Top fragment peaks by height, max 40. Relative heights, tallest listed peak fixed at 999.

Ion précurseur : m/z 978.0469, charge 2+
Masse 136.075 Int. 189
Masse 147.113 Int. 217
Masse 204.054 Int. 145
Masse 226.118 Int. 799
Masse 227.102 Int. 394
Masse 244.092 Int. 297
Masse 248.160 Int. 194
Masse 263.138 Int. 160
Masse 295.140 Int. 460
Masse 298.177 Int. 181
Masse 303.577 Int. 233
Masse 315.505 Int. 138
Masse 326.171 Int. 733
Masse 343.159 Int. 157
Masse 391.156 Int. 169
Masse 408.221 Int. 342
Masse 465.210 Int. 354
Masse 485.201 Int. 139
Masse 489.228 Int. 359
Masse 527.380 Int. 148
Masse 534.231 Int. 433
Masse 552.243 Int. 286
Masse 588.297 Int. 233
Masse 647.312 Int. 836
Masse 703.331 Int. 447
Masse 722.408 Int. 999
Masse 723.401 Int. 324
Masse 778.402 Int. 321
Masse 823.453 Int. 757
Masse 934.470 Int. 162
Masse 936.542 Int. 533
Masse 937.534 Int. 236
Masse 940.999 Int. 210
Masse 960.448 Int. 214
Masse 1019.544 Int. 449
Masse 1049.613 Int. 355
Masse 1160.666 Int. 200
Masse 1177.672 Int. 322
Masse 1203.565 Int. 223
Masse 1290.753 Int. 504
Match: [-17.0265]-QQPQSLLQLLTPTYITK (99%)
Modifications: cyclisation to pyroglutamate on the N-terminus; Precursor error: +0.9 ppm; Backbone bonds with an ion: 10 of 16; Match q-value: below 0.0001
Peak annotations:
Masse 136.075 Int. 189 imm(Y)
Masse 147.113 Int. 217 y1
Masse 204.054 Int. 145 none
Masse 226.118 Int. 799 int QP
Masse 227.102 Int. 394 none
Masse 244.092 Int. 297 none
Masse 248.160 Int. 194 y2
Masse 263.138 Int. 160 none
Masse 295.140 Int. 460 none
Masse 298.177 Int. 181 none
Masse 303.577 Int. 233 none
Masse 315.505 Int. 138 none
Masse 326.171 Int. 733 none
Masse 343.159 Int. 157 none
Masse 391.156 Int. 169 none
Masse 408.221 Int. 342 none
Masse 465.210 Int. 354 b4
Masse 485.201 Int. 139 none
Masse 489.228 Int. 359 none
Masse 527.380 Int. 148 none
Masse 534.231 Int. 433 b5-H2O
Masse 552.243 Int. 286 b5
Masse 588.297 Int. 233 none
Masse 647.312 Int. 836 b6-H2O
Masse 703.331 Int. 447 none
Masse 722.408 Int. 999 y6
Masse 723.401 Int. 324 none
Masse 778.402 Int. 321 b7
Masse 823.453 Int. 757 y7
Masse 934.470 Int. 162 none
Masse 936.542 Int. 533 y8
Masse 937.534 Int. 236 none
Masse 940.999 Int. 210 none
Masse 960.448 Int. 214 none
Masse 1019.544 Int. 449 b9
Masse 1049.613 Int. 355 y9
Masse 1160.666 Int. 200 y10-NH3
Masse 1177.672 Int. 322 y10
Masse 1203.565 Int. 223 none
Masse 1290.753 Int. 504 y11

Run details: The specimen is from Bos taurus. Peptides were produced with trypsin as the protease. Instrument | Q Exactive HF.